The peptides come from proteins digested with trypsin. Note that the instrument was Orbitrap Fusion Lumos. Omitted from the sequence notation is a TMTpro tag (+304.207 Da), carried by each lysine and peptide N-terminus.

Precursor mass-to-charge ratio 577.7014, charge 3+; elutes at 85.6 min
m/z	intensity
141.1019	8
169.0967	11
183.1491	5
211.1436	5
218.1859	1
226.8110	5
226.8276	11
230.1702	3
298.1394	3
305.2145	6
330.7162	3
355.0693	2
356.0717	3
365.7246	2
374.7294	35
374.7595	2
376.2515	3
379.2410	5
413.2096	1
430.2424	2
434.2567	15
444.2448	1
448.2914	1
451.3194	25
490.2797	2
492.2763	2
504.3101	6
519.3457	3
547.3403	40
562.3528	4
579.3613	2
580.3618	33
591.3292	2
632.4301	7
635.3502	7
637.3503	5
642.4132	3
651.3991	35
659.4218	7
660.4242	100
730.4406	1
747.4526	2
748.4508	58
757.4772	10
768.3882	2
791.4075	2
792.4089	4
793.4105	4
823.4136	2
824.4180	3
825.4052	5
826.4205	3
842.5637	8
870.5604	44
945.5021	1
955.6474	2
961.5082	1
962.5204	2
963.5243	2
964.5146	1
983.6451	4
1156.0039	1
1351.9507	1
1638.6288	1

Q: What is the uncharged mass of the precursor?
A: 1730.082 Da, where the mass equals 3 times (m/z − 1.00728).

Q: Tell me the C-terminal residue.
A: K (lysine).

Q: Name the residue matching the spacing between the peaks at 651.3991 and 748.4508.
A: The residue matching the gap of 97.0517 is proline (P), residue mass 97.0528.

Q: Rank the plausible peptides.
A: ELLPLIPAEK
Reliability: 99%

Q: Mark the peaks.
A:
660.4242,b3
748.4508,y4
870.5604,b5
547.3403,b2
374.7294,y4++
651.3991,y3
580.3618,y2
451.3194,y1
434.2567,b1
169.0967,internal-PA
757.4772,b4
141.1019,internal-PA-CO
842.5637,a5
632.4301,a3
305.2145,intact tag
211.1436,internal-LP
183.1491,internal-LP-CO
983.6451,b6
562.3528,y2-H2O
298.1394,internal-PAE
519.3457,a2
642.4132,b3-H2O
365.7246,y4-H2O++
955.6474,a6
730.4406,y4-H2O

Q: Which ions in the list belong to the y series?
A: y1, y2, y3 and y4.

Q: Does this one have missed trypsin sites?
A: Zero missed sites.

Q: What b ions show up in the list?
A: b1, b2, b3, b4, b5 and b6.

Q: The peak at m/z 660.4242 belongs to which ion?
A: The ion b3 gives the peak at m/z 660.4242; it corresponds to the first 3 residues (ELL), charge 1+.